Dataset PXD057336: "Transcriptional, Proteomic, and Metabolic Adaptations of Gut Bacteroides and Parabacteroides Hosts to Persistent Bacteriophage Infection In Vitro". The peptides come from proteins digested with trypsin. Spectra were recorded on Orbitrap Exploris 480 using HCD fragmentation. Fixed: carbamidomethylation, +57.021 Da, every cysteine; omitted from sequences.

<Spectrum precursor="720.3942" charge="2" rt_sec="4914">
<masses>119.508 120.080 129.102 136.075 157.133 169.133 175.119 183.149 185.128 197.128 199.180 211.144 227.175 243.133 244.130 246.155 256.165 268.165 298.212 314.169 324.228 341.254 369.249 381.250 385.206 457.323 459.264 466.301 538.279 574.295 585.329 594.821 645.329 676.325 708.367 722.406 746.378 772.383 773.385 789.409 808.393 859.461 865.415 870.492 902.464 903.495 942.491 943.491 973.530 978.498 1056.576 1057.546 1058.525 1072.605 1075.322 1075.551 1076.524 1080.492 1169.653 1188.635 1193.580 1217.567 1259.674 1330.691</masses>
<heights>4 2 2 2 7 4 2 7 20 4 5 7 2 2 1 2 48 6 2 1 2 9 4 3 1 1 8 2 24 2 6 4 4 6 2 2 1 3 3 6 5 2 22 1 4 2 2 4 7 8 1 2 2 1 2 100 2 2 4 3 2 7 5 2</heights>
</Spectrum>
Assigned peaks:
676.325 → y(7)
789.409 → y(8) +I
973.530 → y(10) +AI
1072.605 → y(11) +V
1169.653 → y(12) +P
585.329 → y(12)^2
129.102 → y(1)-18
772.383 → y(8)-17
Sequence: NGVPVAIIGETNAGK
ID confidence: high, 90%
Other candidates: none in contention
Modifications: none | Elemental formula: C62H106N18O21 | Theoretical neutral mass: 1438.7780 Da | Observed mass: 1438.774 Da